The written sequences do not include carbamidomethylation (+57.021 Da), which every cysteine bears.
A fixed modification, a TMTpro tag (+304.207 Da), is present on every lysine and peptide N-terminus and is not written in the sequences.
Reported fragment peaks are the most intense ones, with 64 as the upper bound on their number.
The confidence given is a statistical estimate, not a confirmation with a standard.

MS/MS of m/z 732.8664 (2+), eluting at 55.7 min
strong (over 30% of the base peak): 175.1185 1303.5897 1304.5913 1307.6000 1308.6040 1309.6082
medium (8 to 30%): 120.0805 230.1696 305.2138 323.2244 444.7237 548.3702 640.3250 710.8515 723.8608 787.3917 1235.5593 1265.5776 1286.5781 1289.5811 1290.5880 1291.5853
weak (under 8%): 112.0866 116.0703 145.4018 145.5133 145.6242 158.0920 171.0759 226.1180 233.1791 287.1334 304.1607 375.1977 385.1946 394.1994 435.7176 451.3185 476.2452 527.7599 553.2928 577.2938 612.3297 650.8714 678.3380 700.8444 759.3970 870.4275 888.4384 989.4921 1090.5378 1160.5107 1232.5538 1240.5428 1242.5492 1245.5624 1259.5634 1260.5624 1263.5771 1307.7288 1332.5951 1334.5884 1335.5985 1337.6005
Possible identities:
#1 GYN[Deamidated]FTTTAER	0.90
Elemental formula: C58[13C]7H98N14[15N]2O22
Precursor error: -2.4 ppm
Protein: Beta-actin-like protein 2 (ACTBL2, Q562R1)
Protein's organism: Homo sapiens
Measured neutral mass: 1463.718 Da
Stretches of unproven order: G1-N3
Interpreted peaks: 112.0866 immonium R-NH3, 120.0805 immonium F, 158.0920 y1-NH3, 175.1185 y1, 287.1334 y2-NH3, 304.1607 y2, 305.2138 intact tag, 375.1977 y3, 476.2452 y4, 577.2938 y5, 612.3297 a3, 640.3250 b3, 678.3380 y6, 723.8608 precursor-H2O^2, 759.3970 a4, 787.3917 b4, 870.4275 b5-H2O, 888.4384 b5, 989.4921 b6, 1090.5378 b7

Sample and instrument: Taxonomy: Homo sapiens. Digest: trypsin. Spectra from Orbitrap Exploris 480, fragmentation method HCD.